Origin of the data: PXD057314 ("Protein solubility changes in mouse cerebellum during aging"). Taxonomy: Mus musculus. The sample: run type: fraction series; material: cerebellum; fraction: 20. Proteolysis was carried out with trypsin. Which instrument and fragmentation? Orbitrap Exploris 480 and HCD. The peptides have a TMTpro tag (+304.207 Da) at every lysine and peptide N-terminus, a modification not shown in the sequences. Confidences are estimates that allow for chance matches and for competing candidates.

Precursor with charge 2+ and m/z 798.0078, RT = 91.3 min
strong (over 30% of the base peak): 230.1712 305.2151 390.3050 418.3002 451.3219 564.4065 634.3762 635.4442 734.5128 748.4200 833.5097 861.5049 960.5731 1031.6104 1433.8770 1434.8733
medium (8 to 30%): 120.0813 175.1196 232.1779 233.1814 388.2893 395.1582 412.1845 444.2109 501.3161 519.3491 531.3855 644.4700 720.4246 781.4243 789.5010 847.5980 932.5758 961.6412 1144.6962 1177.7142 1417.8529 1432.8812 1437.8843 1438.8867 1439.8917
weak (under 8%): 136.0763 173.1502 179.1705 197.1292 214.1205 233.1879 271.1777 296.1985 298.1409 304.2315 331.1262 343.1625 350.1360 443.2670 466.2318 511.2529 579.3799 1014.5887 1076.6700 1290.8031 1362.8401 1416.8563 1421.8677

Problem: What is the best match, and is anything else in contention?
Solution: LTDNLVALK
Est. probability: 99%

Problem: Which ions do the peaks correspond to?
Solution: {"tag ion": 305.2151, "int TDN": 331.1262, "int DNL": 343.1625, "a1": 390.3050, "b1": 418.3002, "int TDNL": 444.2109, "y1": 451.3219, "b2": 519.3491, "y2": 564.4065, "b3": 634.3762, "y3": 635.4442, "a4": 720.4246, "y4": 734.5128, "b4": 748.4200, "parent-NH3^2": 789.5010, "a5": 833.5097, "y5": 847.5980, "b5": 861.5049, "a6": 932.5758, "b6": 960.5731, "y6": 961.6412, "b7-NH3": 1014.5887, "b7": 1031.6104, "y7": 1076.6700, "b8": 1144.6962, "y8": 1177.7142}

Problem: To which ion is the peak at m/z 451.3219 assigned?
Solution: The ion y1 accounts for m/z 451.3219: the last residue (K), charge 1+.